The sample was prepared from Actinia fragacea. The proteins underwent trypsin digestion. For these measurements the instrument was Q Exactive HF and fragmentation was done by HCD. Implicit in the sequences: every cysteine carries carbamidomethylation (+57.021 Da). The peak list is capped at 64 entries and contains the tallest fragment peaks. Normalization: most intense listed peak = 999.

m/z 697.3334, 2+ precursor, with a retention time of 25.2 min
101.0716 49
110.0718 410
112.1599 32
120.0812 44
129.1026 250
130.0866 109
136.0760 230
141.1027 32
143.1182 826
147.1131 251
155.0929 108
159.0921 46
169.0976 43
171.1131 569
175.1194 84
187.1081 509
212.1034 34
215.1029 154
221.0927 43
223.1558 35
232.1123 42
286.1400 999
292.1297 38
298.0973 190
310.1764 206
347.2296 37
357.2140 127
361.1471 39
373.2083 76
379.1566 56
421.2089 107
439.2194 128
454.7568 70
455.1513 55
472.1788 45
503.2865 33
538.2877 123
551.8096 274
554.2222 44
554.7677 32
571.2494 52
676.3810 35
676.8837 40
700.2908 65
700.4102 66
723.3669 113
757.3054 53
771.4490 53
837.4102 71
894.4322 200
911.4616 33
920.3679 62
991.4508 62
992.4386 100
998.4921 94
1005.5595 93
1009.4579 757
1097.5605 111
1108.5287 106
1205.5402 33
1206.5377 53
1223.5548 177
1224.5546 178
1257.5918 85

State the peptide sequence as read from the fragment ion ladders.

The precursor is at m/z 697.3334, its charge is 2+, and its neutral mass is 1392.652 Da.

Starting from water plus a proton (19.018), the y series reads from the C-terminus:
y1 147.1131: +128.0953 = K
y2 310.1764: +163.0633 = Y
y3 439.2194: +129.0430 = E
y4 538.2877: +99.0683 = V
y6 723.3669: +185.0792 = a gap that fits A + N, or G + Q (order open)
y7 837.4102: +114.0433 = N
y8 894.4322: +57.0220 = G
y9 1009.4579: +115.0257 = maybe D
y10 1108.5287: +99.0708 = V
y11 1223.5548: +115.0261 = D
From the final y ion to the full peptide (MH+): 170.10 = a gap that fits A + V, or G + L/I (order open)

b ladder from the N-terminus, baseline proton = 1.007:
b2 171.1131: +170.1058 = a gap that fits A + V, or G + L/I (order open)
b3 286.1400: +115.0269 = D

What the steps support is [gap 170.1058]DV[gap 115.0257]GN[gap 185.0792]VEYK; they leave the rest open.

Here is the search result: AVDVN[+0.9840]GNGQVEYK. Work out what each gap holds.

170.1058 Da is AV, whose residues add up to 170.106.
115.0257 Da is N[+0.9840], whose residues add up to 115.027.
185.0792 Da is GQ, whose residues add up to 185.080.
Peptide mass: 1392.652 Da (calculated).

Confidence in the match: very high, 99%
Fragment annotation: y1 147.1131; y2 310.1764; y3 439.2194; y4 538.2877; y6 723.3669; y7 837.4102; y8 894.4322; y9 1009.4579; y10 1108.5287; y10++ 554.7677; y11 1223.5548; b2 171.1131; b3 286.1400; y1-H2O 129.1026; y1-NH3 130.0866; y3-H2O 421.2089; y9-H2O 991.4508; y9-NH3 992.4386; y11-H2O 1205.5402; y11-NH3 1206.5377; a2 143.1182; int. VD-CO 187.1081; int. VD 215.1029; imm Q 101.0716; imm Y 136.0760; y11 iso1 1224.5546